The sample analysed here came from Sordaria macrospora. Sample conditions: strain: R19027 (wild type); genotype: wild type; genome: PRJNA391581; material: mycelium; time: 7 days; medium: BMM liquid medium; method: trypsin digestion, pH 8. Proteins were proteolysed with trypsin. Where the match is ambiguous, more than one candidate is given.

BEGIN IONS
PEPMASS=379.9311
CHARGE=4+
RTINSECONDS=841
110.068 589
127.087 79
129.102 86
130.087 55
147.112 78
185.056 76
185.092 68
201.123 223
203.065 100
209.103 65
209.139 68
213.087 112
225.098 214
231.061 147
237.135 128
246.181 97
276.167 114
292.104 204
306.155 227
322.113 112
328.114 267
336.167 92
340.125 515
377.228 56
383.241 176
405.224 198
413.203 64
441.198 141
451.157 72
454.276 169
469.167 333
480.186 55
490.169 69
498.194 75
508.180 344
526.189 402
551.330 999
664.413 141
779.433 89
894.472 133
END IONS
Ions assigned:
147.11 y1+
246.18 y2+
383.24 y3+
454.28 y4+
551.33 y5+
276.17 y5++
664.41 y6+
779.43 y7+
894.47 y8+
225.10 b2+
340.13 b3+
469.17 b4+
526.19 b5+
129.10 y1-H2O+
130.09 y1-NH3+
322.11 b3-H2O+
451.16 b4-H2O+
508.18 b5-H2O+
498.19 a5+
185.06 internal SD-H2O
185.09 internal PD-CO
203.07 internal SD
209.10 internal AH
209.14 internal HV-CO
213.09 internal PD
231.06 internal DD
237.14 internal HV
306.16 internal PAH
328.11 internal PDD
405.22 internal PAHV
441.20 internal PDDL
Peptide matches:
1. HSDEGPDDLPAHVK [99%]
Modified residues: none | Elemental formula: C64H97N19O24 | Error: -0.1 ppm | Explained intensity: 80% | Cleavages seen: 12 of 13 | From protein: Uncharacterized protein (SMACR_01967, A0A8S8ZPQ4) | Species: Sordaria macrospora | Order not shown by the fragments: H1-S2